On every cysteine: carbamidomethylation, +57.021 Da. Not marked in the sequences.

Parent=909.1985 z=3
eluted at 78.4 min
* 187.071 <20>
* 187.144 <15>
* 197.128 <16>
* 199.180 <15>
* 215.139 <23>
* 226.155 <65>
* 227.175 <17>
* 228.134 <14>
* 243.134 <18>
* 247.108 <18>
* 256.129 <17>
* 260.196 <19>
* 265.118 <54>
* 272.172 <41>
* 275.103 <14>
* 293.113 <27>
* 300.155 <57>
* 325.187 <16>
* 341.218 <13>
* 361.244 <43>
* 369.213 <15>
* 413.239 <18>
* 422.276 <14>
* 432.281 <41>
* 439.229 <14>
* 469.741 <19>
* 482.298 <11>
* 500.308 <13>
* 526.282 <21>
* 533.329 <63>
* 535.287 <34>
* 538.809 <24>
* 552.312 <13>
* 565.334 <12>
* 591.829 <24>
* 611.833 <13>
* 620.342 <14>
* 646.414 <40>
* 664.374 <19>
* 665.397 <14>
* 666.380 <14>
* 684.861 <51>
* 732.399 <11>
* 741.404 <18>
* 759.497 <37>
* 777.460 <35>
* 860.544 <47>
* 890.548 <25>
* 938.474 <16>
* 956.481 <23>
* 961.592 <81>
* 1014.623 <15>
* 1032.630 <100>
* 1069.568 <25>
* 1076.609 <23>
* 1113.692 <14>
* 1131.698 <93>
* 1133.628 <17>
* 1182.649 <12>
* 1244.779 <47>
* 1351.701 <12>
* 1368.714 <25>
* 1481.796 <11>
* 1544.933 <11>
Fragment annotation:
187.071,internal GE
187.144,internal TL-CO
197.128,internal PV
199.180,internal LL-CO
215.139,internal TL
226.155,internal PK
227.175,internal LL
228.134,internal VQ
243.134,internal EL
260.196,y2
265.118,a2
275.103,b2-H2O
293.113,b2
300.155,internal LGE
325.187,internal PVQ
341.218,internal NLL
361.244,y3
413.239,internal LLGE
422.276,internal PKPV
432.281,y4
439.229,internal PVQN
469.741,b8-H2O++
526.282,b9-H2O++
533.329,y5
535.287,b9++
552.312,internal PVQNL
591.829,b10++
620.342,b11++
646.414,y6
664.374,internal PKPVQN
665.397,internal PVQNLL
684.861,b12++
732.399,b13-H2O++
741.404,b13++
759.497,y7
860.544,y8
938.474,b8-H2O
956.481,b8
961.592,y9
1014.623,y10-H2O
1032.630,y10
1069.568,b9
1113.692,y11-H2O
1131.698,y11
1182.649,b10
1244.779,y12
1368.714,b12
1481.796,b13
Peptide call: EYPKPVQNLLGELLVATTLLTATLK
Confidence: confident, 99%
Modified residues: none; Elemental formula: C126H213N29O37; Mass error: +2.2 ppm; Share of listed intensity explained: 83%; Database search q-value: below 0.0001; From protein: 33 kDa chaperonin (hslO, B6EGP6); Position in protein: 35-59; Taxon: Aliivibrio salmonicida; Neutral mass: 2724.574 Da; Order taken from the database: E1-Y2, P3-N8, L24-K25

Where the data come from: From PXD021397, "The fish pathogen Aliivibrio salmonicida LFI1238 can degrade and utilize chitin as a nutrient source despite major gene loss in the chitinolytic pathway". The sample derives from Aliivibrio salmonicida LFI1238. Sample details: strain: LFI1238; medium: minimal medium with 1% beta-chitin as sole carbon source; time: mid-exponential phase. The peptides result from digestion with trypsin. Note that the data were acquired on Q Exactive with HCD fragmentation.